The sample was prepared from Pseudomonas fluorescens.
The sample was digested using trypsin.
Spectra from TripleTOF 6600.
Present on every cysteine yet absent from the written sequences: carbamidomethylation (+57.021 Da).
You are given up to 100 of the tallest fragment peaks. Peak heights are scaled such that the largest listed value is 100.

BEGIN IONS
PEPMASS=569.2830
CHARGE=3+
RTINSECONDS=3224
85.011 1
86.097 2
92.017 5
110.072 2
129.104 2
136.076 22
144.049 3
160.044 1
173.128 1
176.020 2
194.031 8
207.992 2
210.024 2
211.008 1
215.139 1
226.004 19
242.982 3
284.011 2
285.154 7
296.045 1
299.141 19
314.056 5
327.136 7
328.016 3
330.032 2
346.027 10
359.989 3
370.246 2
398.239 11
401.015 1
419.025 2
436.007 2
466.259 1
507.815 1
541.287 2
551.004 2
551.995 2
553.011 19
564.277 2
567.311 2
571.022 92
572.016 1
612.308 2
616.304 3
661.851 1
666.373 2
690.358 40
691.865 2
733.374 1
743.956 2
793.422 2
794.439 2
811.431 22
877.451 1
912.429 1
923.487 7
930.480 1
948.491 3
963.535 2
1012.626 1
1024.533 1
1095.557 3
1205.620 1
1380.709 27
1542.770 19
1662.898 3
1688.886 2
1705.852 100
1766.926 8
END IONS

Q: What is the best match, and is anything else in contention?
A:
- YYGVQFHPEVTHTK (firm)

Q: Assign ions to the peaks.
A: 811.43 is y7, 948.49 is y8, 1095.56 is y9, 612.31 is y10 2+, 661.85 is y11 2+, 690.36 is y12 2+, 1542.77 is y13, 327.14 is b2, 129.10 is y1-H2O, 793.42 is y7-H2O, 930.48 is y8-H2O, 299.14 is a2, 285.15 is internal-GVQ, 564.28 is internal-PEVTH, 110.07 is immonium H, 136.08 is immonium Y

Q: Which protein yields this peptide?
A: GMP synthase [glutamine-hydrolyzing] (guaA, Q3K7D0), residues 175 to 188.